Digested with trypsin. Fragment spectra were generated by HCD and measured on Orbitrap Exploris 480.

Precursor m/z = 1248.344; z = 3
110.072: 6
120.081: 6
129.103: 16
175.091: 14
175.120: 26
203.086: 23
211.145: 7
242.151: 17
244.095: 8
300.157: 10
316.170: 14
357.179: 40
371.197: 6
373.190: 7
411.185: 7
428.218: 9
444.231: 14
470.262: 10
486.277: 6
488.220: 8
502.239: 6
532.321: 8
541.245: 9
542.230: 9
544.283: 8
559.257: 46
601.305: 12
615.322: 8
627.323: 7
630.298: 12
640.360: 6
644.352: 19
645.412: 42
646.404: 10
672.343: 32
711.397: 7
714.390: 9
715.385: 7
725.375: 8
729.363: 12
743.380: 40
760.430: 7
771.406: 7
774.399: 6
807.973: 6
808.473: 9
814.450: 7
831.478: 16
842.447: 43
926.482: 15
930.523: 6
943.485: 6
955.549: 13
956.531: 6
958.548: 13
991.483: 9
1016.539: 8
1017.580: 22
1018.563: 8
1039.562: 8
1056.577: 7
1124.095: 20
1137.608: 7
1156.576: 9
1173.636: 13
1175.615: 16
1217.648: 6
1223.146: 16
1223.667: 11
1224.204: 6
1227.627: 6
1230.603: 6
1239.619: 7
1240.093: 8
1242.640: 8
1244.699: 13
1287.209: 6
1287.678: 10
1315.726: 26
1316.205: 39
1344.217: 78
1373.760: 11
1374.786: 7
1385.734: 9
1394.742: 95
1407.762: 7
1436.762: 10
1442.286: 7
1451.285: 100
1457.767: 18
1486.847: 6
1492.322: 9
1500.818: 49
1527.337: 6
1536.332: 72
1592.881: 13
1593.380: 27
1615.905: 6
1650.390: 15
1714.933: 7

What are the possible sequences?
1. AMLQDIAVLTGGQVVSEDMGIKLENISVADLGTAKR, almost certain

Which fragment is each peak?
a(2) 175.091 | y(1) 175.120 | b(2) 203.086 | int(LQ) 242.151 | int(QD) 244.095 | int(DIA) 300.157 | b(3) 316.170 | int(LQD) 357.179 | int(QDIA) 428.218 | b(4) 444.231 | int(LQDI) 470.262 | int(MLQD) 488.220 | y(5) 532.321 | b(5)-H2O 541.245 | b(5)-NH3 542.230 | b(5) 559.257 | a(6) 644.352 | y(6) 645.412 | b(6) 672.343 | a(7) 715.385 | b(7)-H2O 725.375 | b(7) 743.380 | y(7) 760.430 | y(15)++ 807.973 | y(15)++ isotope 808.473 | y(8)-NH3 814.450 | y(8) 831.478 | b(8) 842.447 | y(9) 930.523 | b(9) 955.549 | y(18)++ 958.548 | y(10) 1017.580 | b(10)-NH3 1039.562 | b(10) 1056.577 | y(21)++ 1124.095 | y(22)++ 1173.636 | y(23)++ 1223.146 | precursor-NH3+++ 1242.640 | y(12) 1244.699 | y(24)++ 1287.209 | y(25)++ 1315.726 | y(26)++ 1344.217 | y(13) 1373.760 | y(27)-H2O++ 1385.734 | y(27)++ 1394.742 | y(28)-H2O++ 1442.286 | y(28)++ 1451.285 | y(14) 1486.847 | y(29)-NH3++ 1492.322 | y(29)++ 1500.818 | y(30)-H2O++ 1527.337 | y(30)++ 1536.332 | y(31)++ 1592.881 | y(31)++ isotope 1593.380 | y(32)++ 1650.390

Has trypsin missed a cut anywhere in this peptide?
2 skipped, after K22 and K35.

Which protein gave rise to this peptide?
Chaperonin GroEL (groEL, Q72AL6, Nitratidesulfovibrio vulgaris), residues 287 to 322.

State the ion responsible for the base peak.
You are looking at y(28)++ at m/z 1451.285, which corresponds to the last 28 residues (LTGGQVVSEDMGIKLENISVADLGTAKR), charge 2+.

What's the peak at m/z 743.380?
That's b(7) at m/z 743.380, in other words the first 7 residues (AMLQDIA), charge 1+.